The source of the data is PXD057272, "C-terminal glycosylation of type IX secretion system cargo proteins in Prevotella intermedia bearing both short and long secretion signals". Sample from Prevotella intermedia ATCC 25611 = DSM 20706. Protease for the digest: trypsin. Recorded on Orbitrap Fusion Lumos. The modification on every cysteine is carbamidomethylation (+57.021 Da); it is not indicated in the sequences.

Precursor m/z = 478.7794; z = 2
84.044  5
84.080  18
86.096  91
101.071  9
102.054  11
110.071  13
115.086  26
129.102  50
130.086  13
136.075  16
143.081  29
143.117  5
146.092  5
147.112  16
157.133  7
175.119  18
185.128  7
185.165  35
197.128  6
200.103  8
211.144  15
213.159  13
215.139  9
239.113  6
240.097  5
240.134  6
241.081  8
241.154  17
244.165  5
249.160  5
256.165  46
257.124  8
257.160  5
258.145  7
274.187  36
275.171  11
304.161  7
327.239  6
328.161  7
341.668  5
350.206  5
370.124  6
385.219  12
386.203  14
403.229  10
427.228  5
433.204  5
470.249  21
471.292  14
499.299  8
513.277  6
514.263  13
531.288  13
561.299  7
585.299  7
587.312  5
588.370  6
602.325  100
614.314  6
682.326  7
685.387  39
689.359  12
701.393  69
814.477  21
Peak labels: 84.044 [Q-NH3 immonium]; 84.080 [K-NH3 immonium]; 86.096 [L/I immonium]; 101.071 [Q immonium]; 115.086 [a2]; 129.102 [y1-H2O]; 130.086 [y1-NH3]; 143.081 [b2]; 147.112 [y1]; 157.133 [internal AL-CO]; 185.128 [internal AL]; 185.165 [internal LV-CO]; 200.103 [internal AQ]; 213.159 [internal LV]; 256.165 [b3]; 257.124 [internal QQ]; 257.160 [y2-H2O]; 258.145 [y2-NH3]; 275.171 [y2]; 328.161 [internal AQQ]; 385.219 [y3-H2O]; 386.203 [y3-NH3]; 403.229 [y3]; 427.228 [internal VAQQ]; 513.277 [y4-H2O]; 514.263 [y4-NH3]; 531.288 [y4]; 585.299 [y5-NH3]; 602.325 [y5]; 701.393 [y6]; 814.477 [y7]
Top candidate: AALVAQQQK
Est. probability: 99%
Modified residues: none | Calculated mass: 955.5451 Da | Bonds covered: 7 of 8 | Organism: Prevotella intermedia | Observed mass: 955.544 Da